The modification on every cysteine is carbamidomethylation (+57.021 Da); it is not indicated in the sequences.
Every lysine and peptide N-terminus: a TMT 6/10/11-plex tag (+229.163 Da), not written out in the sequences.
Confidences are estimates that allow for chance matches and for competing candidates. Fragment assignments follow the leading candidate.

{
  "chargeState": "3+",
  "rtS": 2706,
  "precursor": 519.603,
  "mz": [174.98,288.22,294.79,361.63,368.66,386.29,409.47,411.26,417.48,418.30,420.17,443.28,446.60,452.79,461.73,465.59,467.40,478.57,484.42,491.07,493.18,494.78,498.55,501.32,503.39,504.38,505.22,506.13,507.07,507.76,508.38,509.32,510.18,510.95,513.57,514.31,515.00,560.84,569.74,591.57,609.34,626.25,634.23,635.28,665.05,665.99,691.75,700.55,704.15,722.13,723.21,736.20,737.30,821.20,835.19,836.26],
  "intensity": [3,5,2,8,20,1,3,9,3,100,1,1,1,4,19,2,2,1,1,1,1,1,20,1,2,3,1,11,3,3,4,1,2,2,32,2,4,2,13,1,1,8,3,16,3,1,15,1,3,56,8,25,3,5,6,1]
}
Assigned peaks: 174.98 y1 | 288.22 y2 | 361.63 y6(2+) | 368.66 b5(2+) | 411.26 y7(2+) | 418.30 b6(2+) | 461.73 b7(2+) | 506.13 y4 | 507.07 y4 M+1 | 513.57 p-H2O(3+) | 569.74 b9(2+) | 626.25 b10-H2O(2+) | 635.28 y5 or b10(2+) | 665.05 b4 | 665.99 b4 M+1 | 691.75 b11(2+) | 704.15 y6-H2O | 722.13 y6 | 723.21 y6 M+1 | 736.20 b5 | 737.30 b5 M+1 | 821.20 y7 | 835.19 b6 | 836.26 b6 M+1
What it could be:
* YASNAVSESMIR (99%)
PTMs: only the fixed ones | Formula: C63[13C]4H110N17[15N]O22S | Bonds covered: 8 of 11 | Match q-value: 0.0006 | Order not fixed by the main ion series: Y1-N4

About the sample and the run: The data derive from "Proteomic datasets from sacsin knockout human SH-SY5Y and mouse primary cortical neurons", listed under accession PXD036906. The sample was obtained from Mus musculus. Proteins were digested with trypsin. The technique used to fragment the peptides was CID. Expect fragment mass errors of up to 0.5 m/z.